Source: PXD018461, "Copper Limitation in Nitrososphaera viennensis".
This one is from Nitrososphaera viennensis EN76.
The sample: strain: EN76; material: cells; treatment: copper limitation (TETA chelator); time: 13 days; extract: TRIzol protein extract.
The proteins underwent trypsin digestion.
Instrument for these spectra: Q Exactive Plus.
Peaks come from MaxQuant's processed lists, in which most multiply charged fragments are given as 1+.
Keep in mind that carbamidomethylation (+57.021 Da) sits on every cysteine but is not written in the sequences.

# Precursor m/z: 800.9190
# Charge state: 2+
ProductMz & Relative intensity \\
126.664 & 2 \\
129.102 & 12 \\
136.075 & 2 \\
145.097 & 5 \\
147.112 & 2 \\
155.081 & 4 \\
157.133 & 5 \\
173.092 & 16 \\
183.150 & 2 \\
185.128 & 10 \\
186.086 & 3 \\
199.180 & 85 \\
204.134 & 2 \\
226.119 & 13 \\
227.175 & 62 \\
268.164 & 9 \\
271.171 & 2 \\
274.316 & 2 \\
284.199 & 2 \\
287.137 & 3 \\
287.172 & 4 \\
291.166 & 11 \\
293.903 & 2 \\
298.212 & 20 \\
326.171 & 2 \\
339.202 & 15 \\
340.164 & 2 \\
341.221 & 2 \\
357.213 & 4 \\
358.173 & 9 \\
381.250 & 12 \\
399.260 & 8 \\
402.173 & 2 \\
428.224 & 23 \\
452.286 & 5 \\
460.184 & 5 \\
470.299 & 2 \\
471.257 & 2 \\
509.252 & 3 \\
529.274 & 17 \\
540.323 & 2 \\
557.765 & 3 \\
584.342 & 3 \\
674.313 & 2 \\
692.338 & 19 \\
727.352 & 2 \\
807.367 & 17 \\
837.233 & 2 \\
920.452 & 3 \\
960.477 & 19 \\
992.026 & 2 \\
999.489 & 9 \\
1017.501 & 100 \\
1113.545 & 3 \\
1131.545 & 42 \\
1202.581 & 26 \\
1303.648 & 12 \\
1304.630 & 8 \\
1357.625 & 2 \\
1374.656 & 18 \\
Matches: {"IIATANPIDYTHSGK": "firm, 99%"}
Mods: none
Precursor error: -1.4 ppm
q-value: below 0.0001
Organism: Nitrososphaera viennensis
Precursor neutral mass: 1599.823 Da
Order not shown by the fragments: none
Peak assignments:
m/z 1017.501: y9
m/z 199.180: a2
m/z 227.175: b2
m/z 1131.545: y10
m/z 1202.581: y11
m/z 428.224: y4
m/z 298.212: b3
m/z 692.338: y6
m/z 1374.656: y13
m/z 529.274: y5
m/z 807.367: y7
m/z 173.092: int. AT
m/z 381.250: b4-H2O
m/z 129.102: y1-H2O
m/z 1303.648: y12
m/z 291.166: y3
m/z 185.128: int. IA
m/z 999.489: y9-H2O
m/z 358.173: int. ATAN
m/z 399.260: b4
m/z 452.286: b5-H2O
m/z 145.097: int. AT-CO
m/z 157.133: int. IA-CO
m/z 155.081: int. AT-H2O
m/z 357.213: int. IATA
m/z 1113.545: y10-H2O
m/z 557.765: y10-NH3 2+
m/z 584.342: b6
m/z 920.452: y8
m/z 287.137: int. TAN
m/z 186.086: int. AN
m/z 509.252: y9 2+
m/z 326.171: int. PID
m/z 1357.625: y13-NH3
m/z 147.112: y1
m/z 470.299: b5
m/z 136.075: Imm-Y
m/z 204.134: y2